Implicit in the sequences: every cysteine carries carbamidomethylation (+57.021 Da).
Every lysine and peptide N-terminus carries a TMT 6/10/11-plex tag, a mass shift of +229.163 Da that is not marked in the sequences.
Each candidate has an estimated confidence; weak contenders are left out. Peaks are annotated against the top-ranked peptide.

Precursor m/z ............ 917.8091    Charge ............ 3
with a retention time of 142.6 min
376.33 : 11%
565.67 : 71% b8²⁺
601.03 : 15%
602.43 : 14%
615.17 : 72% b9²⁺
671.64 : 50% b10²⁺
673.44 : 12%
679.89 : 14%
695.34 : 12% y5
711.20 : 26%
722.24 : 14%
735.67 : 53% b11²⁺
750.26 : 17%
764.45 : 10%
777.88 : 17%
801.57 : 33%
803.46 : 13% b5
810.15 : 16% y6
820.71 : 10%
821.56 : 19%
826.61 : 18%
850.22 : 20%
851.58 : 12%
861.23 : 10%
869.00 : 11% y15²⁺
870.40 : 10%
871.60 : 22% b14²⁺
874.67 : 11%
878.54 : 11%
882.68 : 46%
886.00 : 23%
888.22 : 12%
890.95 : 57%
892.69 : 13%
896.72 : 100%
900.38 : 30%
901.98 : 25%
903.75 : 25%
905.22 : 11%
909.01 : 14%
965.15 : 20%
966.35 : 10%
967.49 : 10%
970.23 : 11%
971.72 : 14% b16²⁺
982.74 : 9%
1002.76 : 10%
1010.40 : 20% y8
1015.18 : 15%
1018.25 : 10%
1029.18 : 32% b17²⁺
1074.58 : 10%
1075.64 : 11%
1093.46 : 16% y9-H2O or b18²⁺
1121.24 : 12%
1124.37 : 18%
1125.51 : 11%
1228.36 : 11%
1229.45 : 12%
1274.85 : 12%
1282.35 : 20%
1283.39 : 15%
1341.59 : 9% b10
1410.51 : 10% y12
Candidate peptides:
#1 RSSNEVLNVIQGNTTVDELM(+15.99)MR, 0.45
#2 RSSNEVLNVIQGNTTVDELMM(+15.99)R, 0.45
From protein: FAS-associated factor 1 (FAF1, Q9UNN5)
Protein positions: 458-479
Precursor neutral mass: 2750.405 Da

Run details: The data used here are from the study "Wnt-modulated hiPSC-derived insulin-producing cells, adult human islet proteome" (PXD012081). The sample was obtained from Homo sapiens. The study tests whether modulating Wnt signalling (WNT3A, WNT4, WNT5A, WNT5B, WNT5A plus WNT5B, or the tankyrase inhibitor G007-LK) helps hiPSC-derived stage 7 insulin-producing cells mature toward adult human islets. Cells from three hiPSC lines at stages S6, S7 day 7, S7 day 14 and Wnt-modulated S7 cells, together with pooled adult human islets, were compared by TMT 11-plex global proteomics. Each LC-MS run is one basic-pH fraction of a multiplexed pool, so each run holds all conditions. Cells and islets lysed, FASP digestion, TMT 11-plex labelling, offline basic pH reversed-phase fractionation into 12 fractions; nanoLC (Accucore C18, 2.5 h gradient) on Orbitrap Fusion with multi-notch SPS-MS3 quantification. The digesting enzyme was trypsin. Fragmentation by CID; spectra measured on Orbitrap Fusion. The fragment scans are low resolution (about ±0.5 m/z).